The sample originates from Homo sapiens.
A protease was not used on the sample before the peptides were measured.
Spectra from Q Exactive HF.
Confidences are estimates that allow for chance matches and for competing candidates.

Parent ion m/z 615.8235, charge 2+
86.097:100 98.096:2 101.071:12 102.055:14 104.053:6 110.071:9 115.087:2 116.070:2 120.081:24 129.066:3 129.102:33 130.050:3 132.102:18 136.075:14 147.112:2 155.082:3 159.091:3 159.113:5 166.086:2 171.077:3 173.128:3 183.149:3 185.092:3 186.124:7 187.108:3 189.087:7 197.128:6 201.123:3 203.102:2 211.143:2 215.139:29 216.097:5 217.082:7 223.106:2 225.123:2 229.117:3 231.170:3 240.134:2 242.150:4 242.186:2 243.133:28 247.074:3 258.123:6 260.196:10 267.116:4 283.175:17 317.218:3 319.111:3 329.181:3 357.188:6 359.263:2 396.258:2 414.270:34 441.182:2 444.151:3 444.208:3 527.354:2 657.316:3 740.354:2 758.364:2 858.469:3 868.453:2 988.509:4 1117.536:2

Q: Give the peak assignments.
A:
132.10 y1+
260.20 y2+
317.22 y3+
414.27 y4+
527.35 y5+
988.51 y9+
243.13 b2+
242.19 y2-H2O+
396.26 y4-H2O+
225.12 b2-H2O+
215.14 a2+
155.08 internal-PG
183.15 internal-LP-CO
186.12 internal-GK
211.14 internal-LP
216.10 internal-SQ
242.15 internal-QL
247.07 internal-MD
283.18 internal-PGK
329.18 internal-SQL
444.21 internal-DSQL
86.10 imm L/I
101.07 imm Q
102.06 imm E
104.05 imm M

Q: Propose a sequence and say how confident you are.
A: IEMDSQLPGKL (0.99)

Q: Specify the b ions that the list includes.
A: b2.

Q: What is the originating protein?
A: Rabankyrin-5 (ANKFY1, Q9P2R3), residues 239 to 249.

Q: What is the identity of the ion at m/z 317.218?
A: The ion y3+ gives the peak at m/z 317.218; it corresponds to the last 3 residues (GKL), charge 1+.

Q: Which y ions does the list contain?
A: y1, y2, y3, y4, y5 and y9.